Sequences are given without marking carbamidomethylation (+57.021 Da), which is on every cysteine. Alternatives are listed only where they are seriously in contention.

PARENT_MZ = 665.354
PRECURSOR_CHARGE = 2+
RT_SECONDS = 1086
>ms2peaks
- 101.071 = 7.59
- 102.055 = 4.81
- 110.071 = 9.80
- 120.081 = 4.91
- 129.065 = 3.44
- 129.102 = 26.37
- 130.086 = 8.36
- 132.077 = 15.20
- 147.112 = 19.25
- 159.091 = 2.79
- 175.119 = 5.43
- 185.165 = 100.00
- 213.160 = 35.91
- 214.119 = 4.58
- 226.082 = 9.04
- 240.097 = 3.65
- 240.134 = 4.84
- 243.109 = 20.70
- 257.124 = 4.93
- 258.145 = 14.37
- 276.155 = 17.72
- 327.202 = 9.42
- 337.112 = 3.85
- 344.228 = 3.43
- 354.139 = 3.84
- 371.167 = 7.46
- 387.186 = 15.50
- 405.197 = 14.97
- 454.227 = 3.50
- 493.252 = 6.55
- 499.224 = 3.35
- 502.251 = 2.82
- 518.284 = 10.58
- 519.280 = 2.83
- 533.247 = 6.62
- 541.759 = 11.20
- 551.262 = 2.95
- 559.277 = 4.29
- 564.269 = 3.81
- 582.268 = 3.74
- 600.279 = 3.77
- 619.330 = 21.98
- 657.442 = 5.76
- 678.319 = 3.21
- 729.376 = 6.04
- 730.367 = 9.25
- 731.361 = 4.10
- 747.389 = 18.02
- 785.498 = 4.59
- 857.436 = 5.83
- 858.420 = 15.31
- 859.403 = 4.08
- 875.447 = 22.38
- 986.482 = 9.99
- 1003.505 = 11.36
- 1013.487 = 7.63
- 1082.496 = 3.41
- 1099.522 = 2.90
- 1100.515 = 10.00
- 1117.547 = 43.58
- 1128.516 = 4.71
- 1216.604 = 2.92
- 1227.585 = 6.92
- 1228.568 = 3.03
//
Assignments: immonium Q = 101.07 | immonium E = 102.06 | y1-H2O = 129.10 | y1-NH3 = 130.09 | y1 = 147.11 | a2 = 185.17 | b2 = 213.16 | internal VN = 214.12 | internal NQ = 243.11 | internal QQ = 257.12 | y2-H2O = 258.15 | y2 = 276.16 | b3 = 327.20 | internal NQQ = 371.17 | y3-H2O = 387.19 | y3 = 405.20 | y8-H2O++ = 493.25 | internal NQQQ = 499.22 | y8++ = 502.25 | y4 = 518.28 | y9++ = 559.28 | y5 = 619.33 | y6-H2O = 729.38 | y6-NH3 = 730.37 | y6 = 747.39 | y7-H2O = 857.44 | y7-NH3 = 858.42 | y7 = 875.45 | y8-NH3 = 986.48 | y8 = 1003.51 | y9-NH3 = 1100.52 | y9 = 1117.55
Candidate sequences: {"LVNQQQTLEEK": 0.99}
Elemental formula: C56H96N16O21; Matched intensity: 76%; Backbone bonds with an ion: 9 of 10; Order taken from the database: L1-V2

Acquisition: Material from Homo sapiens was analysed. Experimental condition: material: ejaculated spermatozoa. Peptides were fragmented with HCD.